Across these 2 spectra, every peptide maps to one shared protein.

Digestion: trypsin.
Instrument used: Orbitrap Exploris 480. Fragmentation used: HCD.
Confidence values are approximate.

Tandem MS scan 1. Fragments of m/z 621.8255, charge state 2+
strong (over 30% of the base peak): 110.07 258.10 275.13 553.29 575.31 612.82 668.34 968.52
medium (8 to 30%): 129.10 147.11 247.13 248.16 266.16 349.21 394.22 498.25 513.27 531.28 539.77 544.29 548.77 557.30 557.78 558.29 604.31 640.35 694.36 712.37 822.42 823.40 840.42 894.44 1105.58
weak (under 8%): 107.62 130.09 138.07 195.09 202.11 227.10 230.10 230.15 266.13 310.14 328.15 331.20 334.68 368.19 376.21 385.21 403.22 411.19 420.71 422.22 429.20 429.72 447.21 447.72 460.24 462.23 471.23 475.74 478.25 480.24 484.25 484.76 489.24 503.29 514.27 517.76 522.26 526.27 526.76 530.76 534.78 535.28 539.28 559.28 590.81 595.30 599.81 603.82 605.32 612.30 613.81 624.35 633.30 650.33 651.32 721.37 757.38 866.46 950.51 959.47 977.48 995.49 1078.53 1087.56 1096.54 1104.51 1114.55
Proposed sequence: HHKQHPETTK
How sure: confident
Assignments: 147.11 y_1; 248.16 y_2; 349.21 y_3; 478.25 y_4; 575.31 y_5; 712.37 y_6; 840.42 y_7; 420.71 y_7^2; 968.52 y_8; 484.76 y_8^2; 1105.58 y_9; 553.29 y_9^2; 275.13 b_2; 403.22 b_3; 531.28 b_4; 668.34 b_5; 334.68 b_5^2; 894.44 b_7; 447.72 b_7^2; 995.49 b_8; 498.25 b_8^2; 548.77 b_9^2; 129.10 y_1-H2O; 130.09 y_1-NH3; 230.15 y_2-H2O; 331.20 y_3-H2O; 460.24 y_4-H2O; 557.30 y_5-H2O; 558.29 y_5-NH3; 694.36 y_6-H2O; 822.42 y_7-H2O; 823.40 y_7-NH3; 950.51 y_8-H2O; 1087.56 y_9-H2O; 544.29 y_9-H2O^2; 385.21 b_3-H2O; 513.27 b_4-H2O; 650.33 b_5-H2O; 651.32 b_5-NH3; 977.48 b_8-H2O; 489.24 b_8-H2O^2; 1078.53 b_9-H2O; 539.77 b_9-H2O^2; 247.13 a_2; 503.29 a_4; 640.35 a_5; 612.82 parent-H2O^2; 227.10 internal-PE; 266.16 internal-HK; 310.14 internal-PET-H2O; 328.15 internal-PET; 394.22 internal-HKQ; 429.20 internal-PETT; 110.07 imm H

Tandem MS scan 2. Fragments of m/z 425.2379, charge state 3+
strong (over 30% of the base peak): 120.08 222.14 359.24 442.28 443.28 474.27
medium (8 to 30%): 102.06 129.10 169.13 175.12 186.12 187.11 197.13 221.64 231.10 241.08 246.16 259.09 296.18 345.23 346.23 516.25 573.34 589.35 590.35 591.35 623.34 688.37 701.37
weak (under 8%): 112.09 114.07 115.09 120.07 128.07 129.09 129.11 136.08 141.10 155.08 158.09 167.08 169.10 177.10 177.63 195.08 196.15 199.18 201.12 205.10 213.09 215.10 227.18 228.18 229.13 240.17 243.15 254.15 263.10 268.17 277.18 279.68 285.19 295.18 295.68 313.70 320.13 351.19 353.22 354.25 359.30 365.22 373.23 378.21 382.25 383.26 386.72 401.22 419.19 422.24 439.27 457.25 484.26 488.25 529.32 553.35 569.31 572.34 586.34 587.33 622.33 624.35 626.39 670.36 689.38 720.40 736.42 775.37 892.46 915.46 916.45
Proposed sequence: GKPVGFDVDIAR
How sure: confident
Assignments: 175.12 y_1; 246.16 y_2; 359.24 y_3; 474.27 y_4; 573.34 y_5; 688.37 y_6; 892.46 y_8; 186.12 b_2; 382.25 b_4; 439.27 b_5; 586.34 b_6; 701.37 b_7; 351.19 b_7^2; 915.46 b_9; 158.09 y_1-NH3; 229.13 y_2-NH3; 457.25 y_4-NH3; 670.36 y_6-H2O; 169.10 b_2-NH3; 422.24 b_5-NH3; 569.31 b_6-NH3; 354.25 a_4; 254.15 internal-PVG; 320.13 internal-GFD; 419.19 internal-VGFD; 516.25 internal-PVGFD; 112.09 imm R-NH3; 120.08 imm F; 129.11 imm R

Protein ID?
ABC transporter substrate-binding protein (C3Y92_02800, A0A4P6HIK5, Solidesulfovibrio carbinolicus).

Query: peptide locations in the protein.
GKPVGFDVDIAR (63-74), HHKQHPETTK (208-217).

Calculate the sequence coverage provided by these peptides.
Residues covered: 22; residues in the protein: 270; coverage: 8%.